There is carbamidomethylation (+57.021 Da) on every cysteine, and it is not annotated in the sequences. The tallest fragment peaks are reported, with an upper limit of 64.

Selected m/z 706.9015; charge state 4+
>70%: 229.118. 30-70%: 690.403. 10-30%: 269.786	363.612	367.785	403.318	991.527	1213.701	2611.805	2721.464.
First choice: LDVVEPLAVKEQIIKSATEAASMILR - 0.60
Neutral mass: 2823.577 Da
Matched peaks:
b2	229.118
y6	690.403
y9	991.527

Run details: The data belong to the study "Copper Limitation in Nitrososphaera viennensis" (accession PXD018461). Taxon: Nitrososphaera viennensis EN76. Sample conditions: strain: EN76; material: cells; treatment: copper limitation (TETA chelator); time: 13 days; extract: TRIzol protein extract. Protein cleavage by trypsin. The data come from Q Exactive Plus. Note that fragments of known charge are reported as if singly charged.